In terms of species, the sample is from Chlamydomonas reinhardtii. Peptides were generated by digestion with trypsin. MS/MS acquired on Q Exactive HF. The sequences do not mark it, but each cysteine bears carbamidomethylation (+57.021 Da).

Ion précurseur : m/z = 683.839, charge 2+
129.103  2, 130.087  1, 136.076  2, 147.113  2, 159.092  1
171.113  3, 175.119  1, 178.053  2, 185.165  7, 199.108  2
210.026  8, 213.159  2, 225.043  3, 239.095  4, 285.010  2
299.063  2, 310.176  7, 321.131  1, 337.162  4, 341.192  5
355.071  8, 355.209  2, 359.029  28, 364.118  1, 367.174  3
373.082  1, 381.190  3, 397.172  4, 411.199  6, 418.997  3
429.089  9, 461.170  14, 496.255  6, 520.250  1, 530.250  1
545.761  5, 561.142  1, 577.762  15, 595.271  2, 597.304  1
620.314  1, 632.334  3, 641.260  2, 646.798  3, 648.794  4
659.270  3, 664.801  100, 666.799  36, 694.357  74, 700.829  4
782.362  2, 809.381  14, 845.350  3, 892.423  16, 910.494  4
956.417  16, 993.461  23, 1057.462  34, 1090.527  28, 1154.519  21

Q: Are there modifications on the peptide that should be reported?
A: Yes, as follows: oxidation on M5.

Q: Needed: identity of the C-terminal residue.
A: Lysine [K].

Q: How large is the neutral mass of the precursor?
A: 1365.663 Da, the result of (m/z minus 1.00728) times 2.

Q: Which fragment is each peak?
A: y1 +K at 147.113, y2 +Y at 310.176, y3 +W at 496.255, y4 +T at 597.304, y5 +P at 694.357, y6 +D at 809.381, y7 +M(+15.99) at 956.417, y8 +T at 1057.462, y9 +P at 1154.519, y9^2 at 577.762, b2 +LV at 213.159, y1-H2O at 129.103, y1-NH3 at 130.087, y7-CH4SO at 892.423, y8-CH4SO at 993.461, y9-CH4SO at 1090.527, y9-CH4SO^2 at 545.761, a2 at 185.165, internal-TM(+15.99)D at 364.118, internal-PTM(+15.99)D at 461.170, internal-PTM(+15.99)DPT at 659.270, Y immonium at 136.076, W immonium at 159.092

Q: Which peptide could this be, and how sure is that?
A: LVPTM(+15.99)DPTWYK 99%

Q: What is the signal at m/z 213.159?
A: m/z: 213.159 | Ion: b2 | Description: the first 2 residues (LV), charge 1+

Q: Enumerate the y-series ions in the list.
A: y1, y2, y3, y4, y5, y6, y7, y8 and y9.